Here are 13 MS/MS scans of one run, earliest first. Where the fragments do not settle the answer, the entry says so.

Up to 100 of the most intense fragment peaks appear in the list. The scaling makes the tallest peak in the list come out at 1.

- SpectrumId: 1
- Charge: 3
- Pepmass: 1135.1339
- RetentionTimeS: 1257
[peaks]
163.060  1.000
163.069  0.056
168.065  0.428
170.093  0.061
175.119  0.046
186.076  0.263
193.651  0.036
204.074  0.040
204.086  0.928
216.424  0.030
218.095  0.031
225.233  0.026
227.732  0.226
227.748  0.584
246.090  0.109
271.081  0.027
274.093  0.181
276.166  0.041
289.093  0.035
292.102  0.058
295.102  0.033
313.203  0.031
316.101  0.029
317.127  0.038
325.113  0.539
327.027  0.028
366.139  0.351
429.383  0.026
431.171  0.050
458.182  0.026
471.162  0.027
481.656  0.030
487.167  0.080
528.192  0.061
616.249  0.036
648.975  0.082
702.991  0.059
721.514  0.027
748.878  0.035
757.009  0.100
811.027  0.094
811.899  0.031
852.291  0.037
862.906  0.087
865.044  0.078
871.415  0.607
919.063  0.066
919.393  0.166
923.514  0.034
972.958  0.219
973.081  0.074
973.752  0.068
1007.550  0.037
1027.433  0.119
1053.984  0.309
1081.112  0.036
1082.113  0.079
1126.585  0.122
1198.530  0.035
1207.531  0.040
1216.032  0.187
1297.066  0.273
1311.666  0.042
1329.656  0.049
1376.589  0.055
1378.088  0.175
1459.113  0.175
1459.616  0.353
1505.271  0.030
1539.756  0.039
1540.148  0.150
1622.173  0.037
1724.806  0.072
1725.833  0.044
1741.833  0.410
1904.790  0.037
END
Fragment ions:
- 168.065: oxonium HexNAc-2H2O
- 175.119: y_1
- 186.076: oxonium HexNAc-H2O
- 204.086: oxonium HexNAc
- 218.095: a_2
- 246.090: b_2
- 276.166: y_2
- 317.127: b_3
- 366.139: oxonium HexHexNAc
- 431.171: b_4
- 471.162: b_5-NH3
- 528.192: oxonium Hex2HexNAc
- 616.249: b_6
- 648.975: Y2+++
- 702.991: Y3+++
- 757.009: Y4+++
- 811.027: Y5+++
- 871.415: Y1++
- 972.958: Y2++
- 1053.984: Y3++
- 1216.032: Y5++
- 1741.833: Y1
Sequence: NMANGQPHSVNITR carrying about 1865 Da of N-glycan of unsettled composition
Assignment confidence: 0.90
Observed mass: 3402.380 Da

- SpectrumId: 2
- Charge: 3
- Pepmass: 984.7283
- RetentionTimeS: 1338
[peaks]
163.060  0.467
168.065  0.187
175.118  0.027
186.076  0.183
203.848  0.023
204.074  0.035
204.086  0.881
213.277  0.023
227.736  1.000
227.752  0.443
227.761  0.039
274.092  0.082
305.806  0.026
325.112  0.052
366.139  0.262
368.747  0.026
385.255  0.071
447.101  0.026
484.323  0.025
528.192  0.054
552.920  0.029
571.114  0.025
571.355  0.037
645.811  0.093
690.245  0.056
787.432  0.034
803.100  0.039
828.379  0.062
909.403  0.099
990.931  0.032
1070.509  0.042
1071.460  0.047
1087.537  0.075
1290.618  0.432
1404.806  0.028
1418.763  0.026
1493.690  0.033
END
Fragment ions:
- 168.065: oxonium HexNAc-2H2O
- 175.118: y_1
- 186.076: oxonium HexNAc-H2O
- 204.086: oxonium HexNAc
- 366.139: oxonium HexHexNAc
- 385.255: y_3
- 484.323: y_4
- 528.192: oxonium Hex2HexNAc
- 571.355: y_5
- 645.811: Y1++
- 787.432: y_7
- 828.379: Y3++
- 909.403: Y4++
- 1087.537: Y0
- 1290.618: Y1
- 1493.690: Y2
Sequence: DN[+1864.6342]ATDSVPLR
Assignment confidence: 0.90
Intensity explained: 50% | Backbone bonds with an ion: 5 of 9 | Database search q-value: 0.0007 | Observed mass: 2951.163 Da

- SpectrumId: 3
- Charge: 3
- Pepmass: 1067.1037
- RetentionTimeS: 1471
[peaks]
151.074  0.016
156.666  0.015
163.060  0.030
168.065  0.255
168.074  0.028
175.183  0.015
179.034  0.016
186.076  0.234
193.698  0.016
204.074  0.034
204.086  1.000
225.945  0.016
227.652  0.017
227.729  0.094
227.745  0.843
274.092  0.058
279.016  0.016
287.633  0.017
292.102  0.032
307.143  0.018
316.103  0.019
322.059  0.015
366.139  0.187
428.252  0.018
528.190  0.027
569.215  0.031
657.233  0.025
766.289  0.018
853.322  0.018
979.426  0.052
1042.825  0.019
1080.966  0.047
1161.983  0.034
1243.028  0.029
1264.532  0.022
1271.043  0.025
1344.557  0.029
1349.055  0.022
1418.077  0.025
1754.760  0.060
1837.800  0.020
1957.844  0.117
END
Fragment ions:
- 168.065: oxonium HexNAc-2H2O
- 186.076: oxonium HexNAc-H2O
- 204.086: oxonium HexNAc
- 307.143: y_2
- 366.139: oxonium HexHexNAc
- 428.252: b_5
- 528.190: oxonium Hex2HexNAc
- 766.289: y_6
- 853.322: y_7
- 979.426: Y1++
- 1080.966: Y2++
- 1161.983: Y3++
- 1243.028: Y4++
- 1754.760: Y0
- 1957.844: Y1
Sequence: GAVSILC[+57.0215]NSSGNC[+57.0215]QC[+57.0215]K plus an N-glycan near 1445 Da; its composition is open
Assignment confidence: 0.90
Observed mass: 3198.289 Da

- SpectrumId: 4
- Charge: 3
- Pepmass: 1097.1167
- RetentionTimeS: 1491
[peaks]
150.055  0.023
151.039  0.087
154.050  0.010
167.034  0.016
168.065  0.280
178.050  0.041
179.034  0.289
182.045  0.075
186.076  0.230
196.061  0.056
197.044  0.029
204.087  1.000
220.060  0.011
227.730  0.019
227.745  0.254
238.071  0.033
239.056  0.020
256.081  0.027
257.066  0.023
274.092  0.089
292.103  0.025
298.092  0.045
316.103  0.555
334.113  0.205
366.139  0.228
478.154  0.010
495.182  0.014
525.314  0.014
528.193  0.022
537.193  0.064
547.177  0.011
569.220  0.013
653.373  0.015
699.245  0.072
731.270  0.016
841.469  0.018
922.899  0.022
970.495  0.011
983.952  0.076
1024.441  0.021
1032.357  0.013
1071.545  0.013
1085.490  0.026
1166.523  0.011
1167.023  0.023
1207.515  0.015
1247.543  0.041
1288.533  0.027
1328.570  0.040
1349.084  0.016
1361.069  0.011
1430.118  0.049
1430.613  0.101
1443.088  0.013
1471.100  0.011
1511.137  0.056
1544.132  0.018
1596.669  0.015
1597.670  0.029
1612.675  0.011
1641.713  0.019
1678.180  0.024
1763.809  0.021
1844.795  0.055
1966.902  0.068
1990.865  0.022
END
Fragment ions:
- 168.065: oxonium HexNAc-2H2O
- 186.076: oxonium HexNAc-H2O
- 204.087: oxonium HexNAc
- 366.139: oxonium HexHexNAc
- 525.314: y_5
- 528.193: oxonium Hex2HexNAc
- 653.373: y_6
- 970.495: y_9
- 983.952: Y1++
- 1071.545: y_10
- 1085.490: Y2++
- 1166.523: Y3++
- 1167.023: Y3++ M+1
- 1247.543: Y4++
- 1328.570: Y5++
- 1763.809: Y0
- 1966.902: Y1
Sequence: DAGYTNATTTDQHGLAK, glycosylated (about 1525 Da of glycan, composition uncertain), taking the precursor as the M+1 isotope peak
Assignment confidence: 0.90
Observed mass: 3288.328 Da

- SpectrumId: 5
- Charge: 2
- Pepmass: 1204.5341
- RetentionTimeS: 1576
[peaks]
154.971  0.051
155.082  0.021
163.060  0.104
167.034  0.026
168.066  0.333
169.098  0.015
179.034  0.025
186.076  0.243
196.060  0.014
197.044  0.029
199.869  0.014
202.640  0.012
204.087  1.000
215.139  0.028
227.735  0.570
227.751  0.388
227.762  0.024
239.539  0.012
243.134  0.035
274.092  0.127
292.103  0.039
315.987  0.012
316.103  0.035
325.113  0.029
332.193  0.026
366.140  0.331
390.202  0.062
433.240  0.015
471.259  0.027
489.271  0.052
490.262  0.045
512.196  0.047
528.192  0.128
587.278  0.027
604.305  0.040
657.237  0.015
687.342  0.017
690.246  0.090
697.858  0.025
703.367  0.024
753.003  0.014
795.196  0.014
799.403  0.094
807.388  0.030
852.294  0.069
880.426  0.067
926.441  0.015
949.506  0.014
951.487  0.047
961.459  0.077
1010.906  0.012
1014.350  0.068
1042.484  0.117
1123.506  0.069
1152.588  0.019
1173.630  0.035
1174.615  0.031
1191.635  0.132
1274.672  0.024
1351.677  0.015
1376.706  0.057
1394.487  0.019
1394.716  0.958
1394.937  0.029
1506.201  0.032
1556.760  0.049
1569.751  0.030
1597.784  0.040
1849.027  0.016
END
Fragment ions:
- 168.066: oxonium HexNAc-2H2O
- 186.076: oxonium HexNAc-H2O
- 204.087: oxonium HexNAc
- 215.139: a_2
- 243.134: b_2
- 332.193: y_3
- 366.140: oxonium HexHexNAc
- 390.202: b_3
- 433.240: y_4
- 471.259: b_4-H2O
- 489.271: b_4
- 490.262: y_5
- 528.192: oxonium Hex2HexNAc
- 587.278: y_6-NH3
- 604.305: y_6
- 697.858: Y1++
- 703.367: y_7
- 799.403: Y2++
- 880.426: Y3++
- 949.506: y_9
- 961.459: Y4++
- 1042.484: Y5++
- 1191.635: Y0
- 1394.716: Y1
- 1597.784: Y2
Sequence: EIFVVNGTQGK carrying about 1216 Da of N-glycan of unsettled composition
Assignment confidence: 0.90
Observed mass: 2407.054 Da

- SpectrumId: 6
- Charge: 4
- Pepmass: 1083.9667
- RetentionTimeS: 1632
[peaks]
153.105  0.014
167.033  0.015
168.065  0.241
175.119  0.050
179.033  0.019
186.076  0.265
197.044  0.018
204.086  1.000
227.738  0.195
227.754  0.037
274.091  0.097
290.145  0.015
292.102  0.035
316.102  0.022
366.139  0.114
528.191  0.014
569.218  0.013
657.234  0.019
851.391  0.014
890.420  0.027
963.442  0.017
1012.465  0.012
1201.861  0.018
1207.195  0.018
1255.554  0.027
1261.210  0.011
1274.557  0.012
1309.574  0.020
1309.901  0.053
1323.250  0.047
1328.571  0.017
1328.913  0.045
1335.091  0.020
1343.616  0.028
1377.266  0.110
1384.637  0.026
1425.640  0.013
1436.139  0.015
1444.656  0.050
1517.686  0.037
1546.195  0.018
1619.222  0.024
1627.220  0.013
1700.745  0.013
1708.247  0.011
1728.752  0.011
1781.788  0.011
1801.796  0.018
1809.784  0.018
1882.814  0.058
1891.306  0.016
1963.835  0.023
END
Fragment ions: no ion series assigned
Sequence: none found
Observed mass: 4331.838 Da

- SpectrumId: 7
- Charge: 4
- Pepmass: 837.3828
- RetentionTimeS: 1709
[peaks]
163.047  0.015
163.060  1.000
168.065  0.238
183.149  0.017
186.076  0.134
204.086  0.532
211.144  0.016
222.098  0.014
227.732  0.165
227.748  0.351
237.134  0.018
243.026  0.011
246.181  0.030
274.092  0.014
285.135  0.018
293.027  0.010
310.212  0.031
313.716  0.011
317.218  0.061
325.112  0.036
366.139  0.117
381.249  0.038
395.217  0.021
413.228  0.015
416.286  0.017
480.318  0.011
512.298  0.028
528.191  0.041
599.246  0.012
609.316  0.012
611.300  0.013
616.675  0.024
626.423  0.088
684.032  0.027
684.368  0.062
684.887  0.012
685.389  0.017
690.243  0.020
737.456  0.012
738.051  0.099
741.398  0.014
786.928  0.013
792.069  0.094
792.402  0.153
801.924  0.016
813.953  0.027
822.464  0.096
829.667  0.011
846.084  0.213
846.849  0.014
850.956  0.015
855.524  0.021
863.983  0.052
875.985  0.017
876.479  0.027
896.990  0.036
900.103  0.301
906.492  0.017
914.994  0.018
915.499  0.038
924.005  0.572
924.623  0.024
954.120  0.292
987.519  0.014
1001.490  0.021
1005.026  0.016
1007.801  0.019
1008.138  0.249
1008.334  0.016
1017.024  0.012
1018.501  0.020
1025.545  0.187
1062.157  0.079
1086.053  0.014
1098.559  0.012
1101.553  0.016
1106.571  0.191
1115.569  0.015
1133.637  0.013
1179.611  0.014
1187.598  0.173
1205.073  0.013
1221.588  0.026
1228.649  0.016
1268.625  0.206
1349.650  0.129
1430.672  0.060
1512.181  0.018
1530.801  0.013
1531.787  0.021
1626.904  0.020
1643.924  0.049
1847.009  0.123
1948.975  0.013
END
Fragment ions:
- 168.065: oxonium HexNAc-2H2O
- 183.149: int(PL-CO)
- 186.076: oxonium HexNAc-H2O
- 204.086: oxonium HexNAc
- 211.144: int(PL)
- 237.134: int(HV)
- 246.181: y_2
- 285.135: int(FH)
- 310.212: int(PLV)
- 313.716: y_6++
- 317.218: y_3
- 366.139: oxonium HexHexNAc
- 381.249: int(PLVA)
- 395.217: b_3-H2O
- 413.228: b_3
- 416.286: y_4
- 480.318: int(PLVAV)
- 512.298: b_4
- 528.191: oxonium Hex2HexNAc
- 609.316: b_5-NH3
- 626.423: y_6
- 684.032: Y2+++
- 684.368: Y2+++ M+1
- 684.887: y_12++
- 685.389: y_12++ M+1
- 737.456: y_7-NH3
- 738.051: Y3+++
- 792.069: Y4+++
- 792.402: Y4+++ M+1
- 822.464: Y0++
- 846.084: Y5+++
- 855.524: y_8
- 924.005: Y1++
- 1001.490: b_8-NH3
- 1018.501: b_8
- 1025.545: Y2++
- 1106.571: Y3++
- 1115.569: b_9
- 1187.598: Y4++
- 1228.649: b_10
- 1268.625: Y5++
- 1643.924: Y0
- 1847.009: Y1
Sequence: KFHVN[+1702.5813]YTQPLVAVK
Assignment confidence: 0.90
Intensity explained: 53% | Backbone bonds with an ion: 9 of 13 | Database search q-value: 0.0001 | Observed mass: 3345.502 Da

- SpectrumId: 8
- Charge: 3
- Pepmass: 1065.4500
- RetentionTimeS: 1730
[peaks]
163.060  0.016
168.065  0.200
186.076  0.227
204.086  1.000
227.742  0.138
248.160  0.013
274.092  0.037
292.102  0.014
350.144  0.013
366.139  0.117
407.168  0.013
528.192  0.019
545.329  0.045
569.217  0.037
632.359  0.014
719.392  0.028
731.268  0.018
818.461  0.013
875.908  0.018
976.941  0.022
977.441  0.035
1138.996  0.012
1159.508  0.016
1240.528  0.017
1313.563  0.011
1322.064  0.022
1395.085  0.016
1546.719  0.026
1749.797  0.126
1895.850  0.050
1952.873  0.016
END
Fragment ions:
- 168.065: oxonium HexNAc-2H2O
- 186.076: oxonium HexNAc-H2O
- 204.086: oxonium HexNAc
- 248.160: y_2
- 366.139: oxonium HexHexNAc
- 528.192: oxonium Hex2HexNAc
- 545.329: y_5
- 632.359: y_6
- 719.392: y_7
- 818.461: y_8
- 976.941: Y2++
- 977.441: Y2++ M+1
- 1138.996: Y4++
- 1546.719: Y0
- 1749.797: Y1
- 1895.850: Y1+Fuc
- 1952.873: Y2
Sequence: GNYSC[+57.0215]FVSSPSITK, glycosylated (about 1648 Da of glycan, composition uncertain)
Assignment confidence: 0.90
Observed mass: 3193.328 Da

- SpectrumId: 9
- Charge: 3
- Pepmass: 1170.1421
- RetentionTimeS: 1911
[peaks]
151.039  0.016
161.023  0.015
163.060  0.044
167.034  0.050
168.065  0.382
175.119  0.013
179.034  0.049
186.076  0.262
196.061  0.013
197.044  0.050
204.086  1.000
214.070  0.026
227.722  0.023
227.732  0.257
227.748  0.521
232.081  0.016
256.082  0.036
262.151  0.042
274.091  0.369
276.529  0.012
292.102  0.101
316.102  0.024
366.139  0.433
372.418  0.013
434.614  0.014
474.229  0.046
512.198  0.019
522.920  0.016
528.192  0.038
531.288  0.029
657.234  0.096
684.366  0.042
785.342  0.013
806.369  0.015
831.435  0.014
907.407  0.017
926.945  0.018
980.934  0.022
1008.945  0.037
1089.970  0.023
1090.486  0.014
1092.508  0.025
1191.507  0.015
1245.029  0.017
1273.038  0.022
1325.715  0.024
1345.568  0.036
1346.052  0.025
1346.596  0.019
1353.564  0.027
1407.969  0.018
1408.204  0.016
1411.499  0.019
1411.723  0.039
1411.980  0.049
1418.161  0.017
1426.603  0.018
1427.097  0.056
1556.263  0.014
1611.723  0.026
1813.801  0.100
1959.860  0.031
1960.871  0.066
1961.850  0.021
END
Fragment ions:
- 168.065: oxonium HexNAc-2H2O
- 175.119: y_1
- 186.076: oxonium HexNAc-H2O
- 204.086: oxonium HexNAc
- 262.151: y_2
- 274.091: oxonium NeuAc-H2O
- 292.102: oxonium NeuAc
- 366.139: oxonium HexHexNAc
- 474.229: y_4
- 512.198: oxonium HexHexNAcFuc
- 528.192: oxonium Hex2HexNAc
- 657.234: oxonium HexHexNAcNeuAc
- 684.366: y_6
- 831.435: y_7
- 907.407: Y1++
- 1008.945: Y2++
- 1089.970: Y3++
- 1092.508: y_9
- 1813.801: Y1
- 1959.860: Y1+Fuc
- 1960.871: Y1+Fuc M+1
Sequence: FEN[+1897.6821]QTC[+57.0215]FPLPDSR
Assignment confidence: 0.90
Intensity explained: 64% | Backbone bonds with an ion: 6 of 12 | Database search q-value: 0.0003 | Observed mass: 3507.404 Da

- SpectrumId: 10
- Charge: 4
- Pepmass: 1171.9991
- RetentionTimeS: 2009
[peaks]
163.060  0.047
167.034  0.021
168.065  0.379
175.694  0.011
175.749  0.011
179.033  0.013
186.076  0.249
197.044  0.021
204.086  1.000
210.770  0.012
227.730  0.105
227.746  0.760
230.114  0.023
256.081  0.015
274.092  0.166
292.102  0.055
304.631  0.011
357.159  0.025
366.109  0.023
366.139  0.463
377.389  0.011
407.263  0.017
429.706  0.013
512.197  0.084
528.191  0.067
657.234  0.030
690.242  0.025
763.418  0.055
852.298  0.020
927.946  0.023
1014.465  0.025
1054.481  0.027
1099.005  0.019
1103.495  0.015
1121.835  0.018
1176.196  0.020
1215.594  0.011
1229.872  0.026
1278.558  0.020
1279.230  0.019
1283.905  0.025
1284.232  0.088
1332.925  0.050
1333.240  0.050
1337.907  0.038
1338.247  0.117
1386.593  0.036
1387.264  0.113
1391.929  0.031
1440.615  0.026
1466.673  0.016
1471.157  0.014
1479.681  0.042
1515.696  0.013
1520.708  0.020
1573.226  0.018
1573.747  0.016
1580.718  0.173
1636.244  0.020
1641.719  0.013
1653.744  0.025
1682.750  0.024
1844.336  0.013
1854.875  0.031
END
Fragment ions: no ion series assigned
Sequence: no peptide assigned
Observed mass: 4683.967 Da

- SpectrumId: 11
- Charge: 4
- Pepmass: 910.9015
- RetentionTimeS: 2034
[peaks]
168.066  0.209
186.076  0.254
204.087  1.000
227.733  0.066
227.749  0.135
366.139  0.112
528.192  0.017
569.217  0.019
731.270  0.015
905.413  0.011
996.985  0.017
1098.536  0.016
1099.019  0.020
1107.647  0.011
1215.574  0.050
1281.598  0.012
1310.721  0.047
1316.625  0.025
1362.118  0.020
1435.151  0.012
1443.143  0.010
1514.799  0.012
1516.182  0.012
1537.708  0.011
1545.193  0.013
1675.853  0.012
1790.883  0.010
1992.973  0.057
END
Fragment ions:
- 168.066: oxonium HexNAc-2H2O
- 186.076: oxonium HexNAc-H2O
- 204.087: oxonium HexNAc
- 366.139: oxonium HexHexNAc
- 528.192: oxonium Hex2HexNAc
- 905.413: y_7
- 996.985: Y1++
- 1098.536: Y2++
- 1215.574: y_10
- 1316.625: y_11
- 1992.973: Y1
Sequence: FLNVTPNVEVNVEC[+57.0215]R, glycosylated (about 1851 Da of glycan, composition uncertain)
Assignment confidence: 0.90
Observed mass: 3639.577 Da

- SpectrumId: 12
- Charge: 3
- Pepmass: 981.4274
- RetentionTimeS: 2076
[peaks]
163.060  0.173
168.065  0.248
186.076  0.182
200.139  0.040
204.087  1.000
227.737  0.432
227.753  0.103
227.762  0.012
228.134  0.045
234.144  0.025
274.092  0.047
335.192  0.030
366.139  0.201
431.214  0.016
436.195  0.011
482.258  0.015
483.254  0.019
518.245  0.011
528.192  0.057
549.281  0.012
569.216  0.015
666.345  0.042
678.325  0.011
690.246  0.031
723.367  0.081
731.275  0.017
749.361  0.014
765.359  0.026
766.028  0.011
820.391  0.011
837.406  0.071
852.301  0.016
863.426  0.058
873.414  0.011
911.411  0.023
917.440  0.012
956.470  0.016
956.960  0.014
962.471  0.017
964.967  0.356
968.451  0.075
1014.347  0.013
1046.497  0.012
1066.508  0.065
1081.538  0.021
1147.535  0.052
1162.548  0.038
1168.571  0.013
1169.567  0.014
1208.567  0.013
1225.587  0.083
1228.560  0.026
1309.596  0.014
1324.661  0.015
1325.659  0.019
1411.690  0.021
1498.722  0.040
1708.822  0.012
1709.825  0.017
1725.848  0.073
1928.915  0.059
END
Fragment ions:
- 168.065: oxonium HexNAc-2H2O
- 186.076: oxonium HexNAc-H2O
- 200.139: a_2
- 204.087: oxonium HexNAc
- 228.134: b_2
- 234.144: y_2
- 335.192: y_3
- 366.139: oxonium HexHexNAc
- 482.258: y_4
- 483.254: b_5-H2O
- 528.192: oxonium Hex2HexNAc
- 666.345: y_6
- 723.367: y_7
- 765.359: Y3+++
- 820.391: y_8-NH3
- 837.406: y_8
- 863.426: Y0++
- 964.967: Y1++
- 968.451: y_9
- 1066.508: Y2++
- 1081.538: y_10
- 1147.535: Y3++
- 1168.571: y_11
- 1169.567: y_11 M+1
- 1208.567: y_12-NH3
- 1225.587: y_12
- 1228.560: Y4++
- 1309.596: Y5++
- 1324.661: y_13
- 1325.659: y_13 M+1
- 1411.690: y_14
- 1498.722: y_15
- 1725.848: Y0
- 1928.915: Y1
Sequence: N[+1216.4229]LSSVGSLMNGPSFTSK
Assignment confidence: 0.90
Intensity explained: 74% | Backbone bonds with an ion: 13 of 16 | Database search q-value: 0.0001 | Observed mass: 2941.260 Da

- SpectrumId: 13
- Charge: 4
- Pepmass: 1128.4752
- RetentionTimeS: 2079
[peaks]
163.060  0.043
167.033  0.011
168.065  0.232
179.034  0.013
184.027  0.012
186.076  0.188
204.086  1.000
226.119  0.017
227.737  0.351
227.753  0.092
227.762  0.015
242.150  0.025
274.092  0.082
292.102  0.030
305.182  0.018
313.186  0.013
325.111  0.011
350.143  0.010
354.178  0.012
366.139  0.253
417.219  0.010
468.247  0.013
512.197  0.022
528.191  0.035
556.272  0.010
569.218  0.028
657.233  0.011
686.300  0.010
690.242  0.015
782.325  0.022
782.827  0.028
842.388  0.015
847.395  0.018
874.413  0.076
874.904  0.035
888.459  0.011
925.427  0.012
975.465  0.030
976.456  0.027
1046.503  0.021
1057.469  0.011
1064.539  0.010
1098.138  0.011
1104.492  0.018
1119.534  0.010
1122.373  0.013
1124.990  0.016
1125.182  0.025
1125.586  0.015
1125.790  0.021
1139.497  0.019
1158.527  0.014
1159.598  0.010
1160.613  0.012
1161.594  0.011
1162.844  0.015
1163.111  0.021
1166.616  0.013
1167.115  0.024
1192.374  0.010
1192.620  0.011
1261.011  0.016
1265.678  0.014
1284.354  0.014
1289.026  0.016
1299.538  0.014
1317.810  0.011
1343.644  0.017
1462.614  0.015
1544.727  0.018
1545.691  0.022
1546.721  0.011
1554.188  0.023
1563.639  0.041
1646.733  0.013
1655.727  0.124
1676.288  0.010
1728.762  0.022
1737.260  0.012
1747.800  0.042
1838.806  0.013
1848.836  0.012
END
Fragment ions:
- 168.065: oxonium HexNAc-2H2O
- 186.076: oxonium HexNAc-H2O
- 204.086: oxonium HexNAc
- 242.150: b_2
- 305.182: y_3
- 313.186: b_3
- 366.139: oxonium HexHexNAc
- 468.247: y_4
- 512.197: oxonium HexHexNAcFuc
- 528.191: oxonium Hex2HexNAc
- 556.272: b_5
- 847.395: b_8
- 1139.497: b_10
- 1299.538: b_11
- 1544.727: y_14
- 1554.188: Y0++
- 1563.639: b_13
- 1655.727: Y1++
- 1728.762: Y1+Fuc++
Sequence: LQAQDSGFYEC[+57.0215]YTPSTDTQYLGNYSAK with an N-glycan of about 1404 Da, composition not settled
Assignment confidence: 0.90
Observed mass: 4509.872 Da

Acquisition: Proteolytic enzyme: trypsin. Peptide fragmentation: HCD.